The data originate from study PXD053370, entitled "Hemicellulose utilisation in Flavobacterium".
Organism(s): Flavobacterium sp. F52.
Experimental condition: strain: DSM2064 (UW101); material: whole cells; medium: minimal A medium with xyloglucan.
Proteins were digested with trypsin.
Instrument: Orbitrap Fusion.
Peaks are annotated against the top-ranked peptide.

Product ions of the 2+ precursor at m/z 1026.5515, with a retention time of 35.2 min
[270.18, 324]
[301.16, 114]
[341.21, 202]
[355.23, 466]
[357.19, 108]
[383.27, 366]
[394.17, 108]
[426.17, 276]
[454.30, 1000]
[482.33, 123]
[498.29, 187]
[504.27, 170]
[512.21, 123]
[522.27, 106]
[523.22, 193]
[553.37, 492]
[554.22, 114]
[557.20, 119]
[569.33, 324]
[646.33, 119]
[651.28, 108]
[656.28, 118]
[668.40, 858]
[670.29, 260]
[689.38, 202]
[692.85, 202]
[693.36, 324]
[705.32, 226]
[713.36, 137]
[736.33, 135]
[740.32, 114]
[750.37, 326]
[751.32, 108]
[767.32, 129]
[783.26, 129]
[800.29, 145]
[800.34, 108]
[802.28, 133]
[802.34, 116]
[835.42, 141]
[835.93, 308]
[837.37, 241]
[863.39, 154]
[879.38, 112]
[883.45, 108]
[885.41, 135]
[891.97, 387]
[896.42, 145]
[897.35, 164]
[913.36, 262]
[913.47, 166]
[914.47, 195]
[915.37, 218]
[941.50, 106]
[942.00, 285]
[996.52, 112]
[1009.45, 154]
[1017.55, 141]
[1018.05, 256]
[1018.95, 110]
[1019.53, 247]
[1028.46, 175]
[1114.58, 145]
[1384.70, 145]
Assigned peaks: {"689.38": "y7", "913.47": "y9", "1384.70": "y14", "692.85": "y14 2+", "750.37": "y15 2+", "835.42": "y17 2+", "891.97": "y18 2+", "941.50": "y19 2+", "270.18": "b3", "383.27": "b4", "454.30": "b5", "553.37": "b6", "668.40": "b7", "883.45": "y18-NH3 2+", "1017.55": "precursor-H2O 2+", "1018.05": "precursor-NH3 2+", "355.23": "internal AVLA"}
ID: VAVLAVDPSSSISHGSILGDK
Est. probability: 60%
Other candidates: VAVLAVDPSSSLSHGSILGDK [30%]
The I/L forms fit the peaks equally well.